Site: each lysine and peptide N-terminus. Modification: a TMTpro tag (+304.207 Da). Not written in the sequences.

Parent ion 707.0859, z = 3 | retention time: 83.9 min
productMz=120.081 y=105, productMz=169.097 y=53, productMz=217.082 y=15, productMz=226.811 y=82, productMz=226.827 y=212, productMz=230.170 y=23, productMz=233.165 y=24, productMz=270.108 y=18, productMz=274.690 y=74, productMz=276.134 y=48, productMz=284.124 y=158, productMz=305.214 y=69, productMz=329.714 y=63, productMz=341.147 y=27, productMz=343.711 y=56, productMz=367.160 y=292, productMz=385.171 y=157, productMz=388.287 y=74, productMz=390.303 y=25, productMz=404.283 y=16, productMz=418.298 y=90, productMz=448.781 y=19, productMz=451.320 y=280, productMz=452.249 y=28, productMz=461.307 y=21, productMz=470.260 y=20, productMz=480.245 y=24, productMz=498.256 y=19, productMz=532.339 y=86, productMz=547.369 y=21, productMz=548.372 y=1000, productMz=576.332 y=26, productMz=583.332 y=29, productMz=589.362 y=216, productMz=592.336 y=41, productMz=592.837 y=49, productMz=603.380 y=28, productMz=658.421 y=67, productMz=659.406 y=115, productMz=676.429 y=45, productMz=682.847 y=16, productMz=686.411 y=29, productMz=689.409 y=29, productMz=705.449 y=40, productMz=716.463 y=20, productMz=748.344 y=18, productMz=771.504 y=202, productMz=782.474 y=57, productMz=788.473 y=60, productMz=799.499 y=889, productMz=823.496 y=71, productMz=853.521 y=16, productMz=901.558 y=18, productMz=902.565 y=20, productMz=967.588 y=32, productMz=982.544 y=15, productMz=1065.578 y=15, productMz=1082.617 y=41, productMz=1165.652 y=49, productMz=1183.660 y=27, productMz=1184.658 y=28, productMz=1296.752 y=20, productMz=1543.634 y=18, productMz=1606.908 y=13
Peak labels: 451.320 y1, 548.372 y2, 274.690 y2++, 676.429 y3, 823.496 y4, 418.298 b1, 532.339 b2, 589.362 b3, 686.411 b4, 799.499 b5, 967.588 b7, 1082.617 b8, 1183.660 b9, 1296.752 b10, 658.421 y3-H2O, 659.406 y3-NH3, 782.474 b5-NH3, 1065.578 b8-NH3, 1165.652 b9-H2O, 390.303 a1, 771.504 a5, 169.097 PA internal, 217.082 DT internal, 276.134 FQ internal, 284.124 PAD internal, 385.171 PADT internal, 498.256 PADTL internal, 120.081 immonium F, 305.214 intact tag, 1184.658 b9 M+1
Proposed peptide: LNGPLPADTLFQPK [almost certain]
Modified residues: only the fixed ones
Molecular formula: C86[13C]14H161N19[15N]4O26
Calculated monoisotopic mass: 2118.2334 Da
Bond coverage: 12 of 13
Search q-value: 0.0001
Precursor neutral mass: 2118.236 Da
Order taken from the database: P6-A7

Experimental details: The enzyme used for digestion was trypsin. Measurements were performed with Orbitrap Fusion Lumos as the instrument.